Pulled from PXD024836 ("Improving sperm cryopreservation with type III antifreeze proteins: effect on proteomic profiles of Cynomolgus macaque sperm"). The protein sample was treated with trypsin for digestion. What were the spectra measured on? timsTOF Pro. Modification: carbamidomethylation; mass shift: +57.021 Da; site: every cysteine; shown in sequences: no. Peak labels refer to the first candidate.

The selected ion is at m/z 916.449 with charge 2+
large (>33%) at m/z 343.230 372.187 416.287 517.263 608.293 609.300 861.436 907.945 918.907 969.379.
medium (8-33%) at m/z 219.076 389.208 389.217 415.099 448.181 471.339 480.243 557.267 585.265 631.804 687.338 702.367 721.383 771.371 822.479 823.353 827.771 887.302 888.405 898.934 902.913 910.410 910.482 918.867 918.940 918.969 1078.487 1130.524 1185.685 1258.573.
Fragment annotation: prec-NH3++ (907.95), b3-NH3 (372.19), y5 (608.29), b3 (389.22), y4 (480.24), b5-NH3 (557.27), internal GQN[Deamidated]F (448.18), y6 (721.38)
First choice: QFLQGQN[Deamidated]FFLQEFGK
Reliability: unlikely
Lower-ranked matches: QFLQGQNFFLQEFGK isolated at M+1 (unlikely); QFLQGQ[Deamidated]NFFLQEFGK (unlikely); QFLQ[Deamidated]GQNFFLQEFGK (unlikely)
Precursor neutral mass: 1830.883 Da